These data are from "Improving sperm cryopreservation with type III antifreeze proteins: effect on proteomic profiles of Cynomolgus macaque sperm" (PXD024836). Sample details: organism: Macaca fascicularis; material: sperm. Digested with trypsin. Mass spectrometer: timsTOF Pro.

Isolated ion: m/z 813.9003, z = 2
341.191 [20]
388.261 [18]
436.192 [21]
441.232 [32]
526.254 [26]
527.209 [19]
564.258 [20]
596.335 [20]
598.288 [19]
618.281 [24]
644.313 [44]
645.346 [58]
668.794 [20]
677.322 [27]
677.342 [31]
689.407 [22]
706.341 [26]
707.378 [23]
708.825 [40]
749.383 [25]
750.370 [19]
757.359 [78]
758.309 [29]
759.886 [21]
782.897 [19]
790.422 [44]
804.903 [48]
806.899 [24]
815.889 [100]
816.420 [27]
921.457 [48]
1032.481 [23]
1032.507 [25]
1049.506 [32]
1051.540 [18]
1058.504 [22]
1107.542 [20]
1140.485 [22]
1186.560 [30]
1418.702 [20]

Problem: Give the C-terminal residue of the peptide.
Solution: Arginine (R)

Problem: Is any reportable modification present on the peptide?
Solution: Yes. The peptide carries the following: carbamidomethylation on C12.

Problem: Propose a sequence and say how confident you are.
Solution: LPETHQMLLQTC[Carbamidomethyl]R
Estimated confidence: 99%

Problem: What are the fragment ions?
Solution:
mz,ion
757.359,y_12^2
921.457,y_7
804.903,precursor-H2O^2
790.422,y_6
644.313,y_10^2
708.825,y_11^2
441.232,b_4
1049.506,y_8
677.342,y_5
1186.560,y_9
706.341,b_6
1032.507,y_8-NH3
436.192,y_3
564.258,y_4